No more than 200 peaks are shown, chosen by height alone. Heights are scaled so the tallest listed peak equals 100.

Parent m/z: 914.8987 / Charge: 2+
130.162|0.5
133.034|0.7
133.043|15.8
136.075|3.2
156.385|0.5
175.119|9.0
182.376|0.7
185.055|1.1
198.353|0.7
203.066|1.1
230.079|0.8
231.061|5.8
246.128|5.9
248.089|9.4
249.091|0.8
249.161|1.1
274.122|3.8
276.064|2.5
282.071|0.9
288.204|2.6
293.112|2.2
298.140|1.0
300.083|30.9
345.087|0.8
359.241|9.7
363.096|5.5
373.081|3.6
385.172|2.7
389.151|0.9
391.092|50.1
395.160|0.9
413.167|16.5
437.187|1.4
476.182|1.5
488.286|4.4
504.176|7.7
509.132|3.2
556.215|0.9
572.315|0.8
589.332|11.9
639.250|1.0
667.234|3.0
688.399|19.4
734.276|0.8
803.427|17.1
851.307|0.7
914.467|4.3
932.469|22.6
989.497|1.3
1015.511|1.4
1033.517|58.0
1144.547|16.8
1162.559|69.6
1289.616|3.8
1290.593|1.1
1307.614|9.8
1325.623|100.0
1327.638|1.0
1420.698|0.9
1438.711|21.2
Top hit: DDC[Carbamidomethyl]LYETEDVTEALR
Probability: 99%
Modifications: carbamidomethylation on C3 | Molecular formula: C75H117N19O32S | Mass error: -0.2 ppm | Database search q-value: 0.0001 | Source protein: Cytochrome b-c1 complex subunit 7 (LOC113502006, A0A7E5WG99) | Position in protein: 31-45 | Order not shown by the fragments: none
Ions assigned: {"175.119": "y1+", "288.204": "y2+", "359.241": "y3+", "488.286": "y4+", "589.332": "y5+", "688.399": "y6+", "803.427": "y7+", "932.469": "y8+", "1033.517": "y9+", "1162.559": "y10+", "1325.623": "y11+", "1438.711": "y12+", "231.061": "b2+", "391.092": "b3+", "504.176": "b4+", "667.234": "b5+", "1015.511": "y9-H2O+", "1144.547": "y10-H2O+", "1307.614": "y11-H2O+", "1420.698": "y12-H2O+", "373.081": "b3-H2O+", "203.066": "a2+", "363.096": "a3+", "476.182": "a4+", "246.128": "int. C[Carbamidomethyl]L-CO", "274.122": "int. C[Carbamidomethyl]L", "276.064": "int. DC[Carbamidomethyl]", "293.112": "int. YE", "389.151": "int. DC[Carbamidomethyl]L", "437.187": "int. C[Carbamidomethyl]LY", "133.043": "imm C(cam)", "136.075": "imm Y"}

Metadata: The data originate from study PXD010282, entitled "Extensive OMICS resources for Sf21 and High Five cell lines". The study covers Spodoptera frugiperda and Trichoplusia ni. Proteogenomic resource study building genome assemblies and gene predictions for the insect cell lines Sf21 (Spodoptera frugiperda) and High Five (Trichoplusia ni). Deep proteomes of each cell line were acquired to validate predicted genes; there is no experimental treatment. Cleavage enzyme: trypsin. Fragments with a clear isotope pattern were recalculated as singly charged ions.